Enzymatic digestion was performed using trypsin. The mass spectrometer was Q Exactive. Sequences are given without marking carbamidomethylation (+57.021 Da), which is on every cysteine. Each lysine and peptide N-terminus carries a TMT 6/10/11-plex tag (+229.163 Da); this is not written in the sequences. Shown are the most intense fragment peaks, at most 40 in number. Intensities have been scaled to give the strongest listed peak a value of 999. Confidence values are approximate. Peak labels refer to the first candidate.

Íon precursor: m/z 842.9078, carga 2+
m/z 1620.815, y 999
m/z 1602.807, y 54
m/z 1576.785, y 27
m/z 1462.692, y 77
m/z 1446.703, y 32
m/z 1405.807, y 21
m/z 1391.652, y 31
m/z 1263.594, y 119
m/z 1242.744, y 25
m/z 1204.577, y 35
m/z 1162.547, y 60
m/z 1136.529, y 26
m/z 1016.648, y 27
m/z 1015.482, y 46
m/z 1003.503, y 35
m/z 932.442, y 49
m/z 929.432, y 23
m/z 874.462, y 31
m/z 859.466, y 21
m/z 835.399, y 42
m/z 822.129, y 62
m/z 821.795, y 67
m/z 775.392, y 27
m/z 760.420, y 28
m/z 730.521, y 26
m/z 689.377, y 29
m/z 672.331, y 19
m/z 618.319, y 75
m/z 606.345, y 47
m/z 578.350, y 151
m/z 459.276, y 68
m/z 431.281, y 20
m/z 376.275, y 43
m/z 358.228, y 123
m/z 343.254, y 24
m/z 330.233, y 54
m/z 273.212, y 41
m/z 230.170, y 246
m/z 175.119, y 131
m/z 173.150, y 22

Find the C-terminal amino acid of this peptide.
R = arginine.

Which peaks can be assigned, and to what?
y1 +R (175.119) | y5 (618.319) | y8 +ANE (932.442) | b1 +Q (358.228) | b2 +T (459.276) | b3 +F (606.345) | y9-64 (1015.482) | y10-64 (1162.547) | y11-64 (1263.594) | b4-64 (689.377) | b5-64 (760.420) | b6-64 (874.462) | b7-64 (1003.503) | b8-18 (1136.529) | b9-64 (1204.577) | b11-64 (1446.703) | a1 (330.233) | a2 (431.281) | a3 (578.350) | tag ion (230.170)

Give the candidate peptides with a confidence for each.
{"QTFM(+15.99)ANESNIER": 0.99}

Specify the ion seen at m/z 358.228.
The annotation at m/z 358.228 is b1, which stands for the first residue (Q), charge 1+.

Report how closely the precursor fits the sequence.
m/z (calc) = 842.9117; error = -4.7 ppm.

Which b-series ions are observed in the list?
b1, b2 and b3.